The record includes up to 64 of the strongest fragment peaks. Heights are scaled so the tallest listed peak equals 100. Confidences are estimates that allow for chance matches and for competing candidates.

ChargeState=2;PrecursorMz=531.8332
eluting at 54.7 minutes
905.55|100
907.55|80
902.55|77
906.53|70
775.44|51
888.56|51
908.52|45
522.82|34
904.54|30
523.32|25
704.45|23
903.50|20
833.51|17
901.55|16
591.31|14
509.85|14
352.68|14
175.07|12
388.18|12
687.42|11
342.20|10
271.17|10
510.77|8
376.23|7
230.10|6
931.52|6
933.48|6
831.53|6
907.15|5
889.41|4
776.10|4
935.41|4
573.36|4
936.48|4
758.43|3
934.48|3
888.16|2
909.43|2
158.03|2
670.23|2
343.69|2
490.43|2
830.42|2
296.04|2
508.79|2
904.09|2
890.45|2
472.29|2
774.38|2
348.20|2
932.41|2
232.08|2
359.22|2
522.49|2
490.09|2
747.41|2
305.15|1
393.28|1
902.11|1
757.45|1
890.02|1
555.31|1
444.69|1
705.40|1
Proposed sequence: (+304.21)-ANTLALR (confidence 0.99)
Modifications: a TMTpro tag on the N-terminus
Monoisotopic mass: 1061.6518 Da
Explained intensity: 28%
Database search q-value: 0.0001
Residues the ladder does not order: N2-T3
Fragment ions: 158.03: y1-NH3+; 175.07: y1+; 271.17: y2-NH3+; 342.20: y3-NH3+; 359.22: y3+; 376.23: b1+; 522.82: parent-H2O++; 591.31: b3+; 687.42: y6+; 704.45: b4+; 705.40: b4+ isotope; 758.43: b5-NH3+; 775.44: b5+; 888.56: b6+; 889.41: b6+ isotope

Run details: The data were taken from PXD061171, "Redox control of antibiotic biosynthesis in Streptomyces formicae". Sample source (organism): Streptomyces formicae. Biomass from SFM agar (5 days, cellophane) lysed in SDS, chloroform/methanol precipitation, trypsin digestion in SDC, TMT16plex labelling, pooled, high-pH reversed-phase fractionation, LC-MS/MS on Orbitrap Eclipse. Conditions of this sample: material: whole-cell biomass; medium: SFM agar; time: 5 days growth. Protein cleavage by trypsin. Fragmentation was carried out by CID, with Orbitrap Eclipse as the instrument. Low-resolution MS/MS; allow 0.5 m/z on fragment masses.